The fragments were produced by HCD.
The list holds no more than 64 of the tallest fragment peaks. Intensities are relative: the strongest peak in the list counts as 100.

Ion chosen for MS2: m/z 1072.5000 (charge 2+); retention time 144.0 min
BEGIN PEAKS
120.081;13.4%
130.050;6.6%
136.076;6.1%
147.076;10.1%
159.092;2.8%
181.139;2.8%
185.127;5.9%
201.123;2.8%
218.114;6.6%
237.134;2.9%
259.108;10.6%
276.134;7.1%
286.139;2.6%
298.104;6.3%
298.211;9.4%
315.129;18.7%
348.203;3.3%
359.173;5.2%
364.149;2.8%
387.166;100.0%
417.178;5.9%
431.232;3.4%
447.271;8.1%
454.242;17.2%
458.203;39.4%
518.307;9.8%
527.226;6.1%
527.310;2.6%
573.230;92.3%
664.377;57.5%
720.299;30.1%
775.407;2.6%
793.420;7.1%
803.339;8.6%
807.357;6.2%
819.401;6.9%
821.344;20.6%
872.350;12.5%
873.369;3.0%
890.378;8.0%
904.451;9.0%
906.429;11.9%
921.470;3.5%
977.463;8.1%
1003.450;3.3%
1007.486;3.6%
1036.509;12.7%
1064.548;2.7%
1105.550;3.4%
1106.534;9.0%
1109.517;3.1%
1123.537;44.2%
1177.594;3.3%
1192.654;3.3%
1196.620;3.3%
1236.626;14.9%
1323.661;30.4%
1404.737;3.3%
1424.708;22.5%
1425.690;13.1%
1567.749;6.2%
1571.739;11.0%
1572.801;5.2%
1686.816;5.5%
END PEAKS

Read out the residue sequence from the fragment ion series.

Precursor neutral mass is 2142.985 Da (m/z 1072.5000, charge state 2+).

y series, read from the C-terminus, beginning at water plus a proton (19.018):
y1 147.076: +128.058 = Q
y2 218.114: +71.038 = A
y4 454.242: +236.128 = possibly H + V (order not shown)
y6 664.377: +210.135 = possibly L/I + P (order not shown)
y7 793.420: +129.043 = E
y8 921.470: +128.050 = Q
y9 1036.509: +115.039 = D
y10 1123.537: +87.028 = S
y11 1236.626: +113.089 = L/I
y12 1323.661: +87.035 = S
y13 1424.708: +101.047 = T
y15 1686.816: +262.108 = possibly D + F (order not shown)
How far from the last y ion to MH+? 457.18 = a gap that this step does not resolve

b series, N-terminal end first, starting from the mass of a proton (1.007):
b2 259.108: +258.101 = a gap consistent with E + E
b3 387.166: +128.058 = Q
b4 458.203: +71.037 = A
b5 573.230: +115.027 = D
b6 720.299: +147.069 = F
b7 821.344: +101.045 = T

What the steps support is <gap 258.101>QADFTSLSDQE<gap 210.135><gap 236.128>AQ; they leave the rest open. L is written for L/I.

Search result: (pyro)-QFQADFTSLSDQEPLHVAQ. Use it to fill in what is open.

Gap 258.101 -> (pyro)-QF (258.100)
Gap 210.135 -> PL (210.137)
Gap 236.128 -> HV (236.127)
Calculated mass 2142.986 Da; observed 2142.985 Da.

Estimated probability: 99%
Ion assignments: y1 147.076, y2 218.114, y4 454.242, y6 664.377, y7 793.420, y8 921.470, y9 1036.509, y10 1123.537, y11 1236.626, y12 1323.661, y13 1424.708, y15 1686.816, b2 259.108, b3 387.166, b4 458.203, b5 573.230, b6 720.299, b7 821.344, y1-NH3 130.050, y7-H2O 775.407, y8-NH3 904.451, b7-H2O 803.339, b8-H2O 890.378, b9-H2O 1003.450, a3 359.173, internal SL 201.123, internal HV 237.134, internal FQ 276.134, internal QAD 315.129, internal PLH 348.203, internal DFT 364.149, internal PLHV 447.271, internal PLHVA 518.307, imm F 120.081